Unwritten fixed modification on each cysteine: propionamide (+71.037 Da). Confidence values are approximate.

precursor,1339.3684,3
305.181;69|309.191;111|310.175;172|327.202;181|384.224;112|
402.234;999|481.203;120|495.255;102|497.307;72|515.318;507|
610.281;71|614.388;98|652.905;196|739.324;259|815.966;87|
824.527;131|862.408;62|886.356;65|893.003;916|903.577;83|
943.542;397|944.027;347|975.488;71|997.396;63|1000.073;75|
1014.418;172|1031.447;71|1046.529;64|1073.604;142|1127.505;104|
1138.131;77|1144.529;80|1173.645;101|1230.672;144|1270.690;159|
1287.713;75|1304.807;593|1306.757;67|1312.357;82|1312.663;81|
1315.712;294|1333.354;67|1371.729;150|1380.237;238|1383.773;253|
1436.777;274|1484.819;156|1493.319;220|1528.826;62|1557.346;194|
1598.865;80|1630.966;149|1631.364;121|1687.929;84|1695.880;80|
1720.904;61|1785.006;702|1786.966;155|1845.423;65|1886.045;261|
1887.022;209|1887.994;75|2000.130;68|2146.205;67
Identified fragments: 305.18: y3, 402.23: y4, 515.32: y5, 614.39: y6, 824.53: y8, 1304.81: y12, 652.91: y12++, 815.97: y16++, 1687.93: y17, 1785.01: y18, 893.00: y18++, 1886.05: y19, 943.54: y19++, 1000.07: y20++, 2146.21: y21, 1073.60: y21++, 1230.67: y24++, 1315.71: y26++, 1380.24: y27++, 1436.78: y28++, 1493.32: y29++, 1557.35: y31++, 327.20: b3, 1031.45: b10, 1144.53: b11, 384.22: y4-H2O, 497.31: y5-H2O, 1371.73: y27-NH3++, 1484.82: y29-NH3++, 309.19: b3-H2O, 310.18: b3-NH3, 495.26: b5-H2O, 610.28: b6-NH3, 739.32: b7-NH3, 886.36: b8-NH3, 1014.42: b10-NH3, 1127.51: b11-NH3, 1333.35: p-H2O+++, 481.20: PGPGGD internal
Sequence: QVVADNEM[+15.9949]GALLEGLDAKFITPGPGGDPIRNPLVLPTGK
Reliability: good, 90%
Runners-up: none close
Elemental formula: C178H291N47O56S
Precursor error: -6.3 ppm
Matched intensity: 76%
Backbone bonds with an ion: 19 of 38
Protein match: CobN/magnesium chelatase domain-containing protein (PANT1444_LOCUS16358, A0A7S0F2E2)
Location: 269-307

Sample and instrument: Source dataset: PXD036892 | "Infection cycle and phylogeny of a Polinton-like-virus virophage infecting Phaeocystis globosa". Viral lysates: SDS lysis, SDS-PAGE and in-gel trypsin digestion, 60 min gradient. Cells: SDS lysis, bead beating and sonication, S-Trap in-solution trypsin digestion, 120 min gradient. Nano-LC-MS/MS on Q Exactive Plus or HF, positive mode, data-dependent HCD. Sample details: method: Q Exactive HF. Cleaved with trypsin. Fragmentation: HCD.